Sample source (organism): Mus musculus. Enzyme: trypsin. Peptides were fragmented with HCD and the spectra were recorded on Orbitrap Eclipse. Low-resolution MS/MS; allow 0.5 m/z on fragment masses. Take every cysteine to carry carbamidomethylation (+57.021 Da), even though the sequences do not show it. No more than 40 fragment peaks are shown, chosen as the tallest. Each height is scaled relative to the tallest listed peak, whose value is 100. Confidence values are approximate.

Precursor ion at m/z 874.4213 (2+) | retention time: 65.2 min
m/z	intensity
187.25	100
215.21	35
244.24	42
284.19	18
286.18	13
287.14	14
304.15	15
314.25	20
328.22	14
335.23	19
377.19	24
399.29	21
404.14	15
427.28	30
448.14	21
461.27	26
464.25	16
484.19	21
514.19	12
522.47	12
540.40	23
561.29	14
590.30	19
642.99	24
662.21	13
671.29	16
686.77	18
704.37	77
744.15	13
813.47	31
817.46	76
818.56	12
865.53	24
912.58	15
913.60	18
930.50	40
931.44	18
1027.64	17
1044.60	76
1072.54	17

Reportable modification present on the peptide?
No reportable modification.

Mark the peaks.
244.24 (y2 +PK), 404.14 (y3 +C), 461.27 (y4 +G), 590.30 (y5 +E), 817.46 (y7 +IN), 930.50 (y8 +L), 1044.60 (y9 +N), 215.21 (b2 +TI), 284.19 (b3-H2O), 187.25 (a2), 704.37 (y6 or b6), 1027.64 (b9-NH3 or y9-NH3), 865.53 (parent-H2O 2+), 818.56 (y7 isotope)

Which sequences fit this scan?
TISECLNLINEGCPK, 0.99

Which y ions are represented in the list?
y2, y3, y4, y5, y7, y8 and y9.

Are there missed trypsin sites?
None were missed.

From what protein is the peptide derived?
Cytoskeleton-associated protein 2 (Ckap2, Q3V1H1), residues 415 to 429.

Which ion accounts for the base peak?
mz=187.25; ion=a2; description=the first 2 residues (TI), charge 1+, minus CO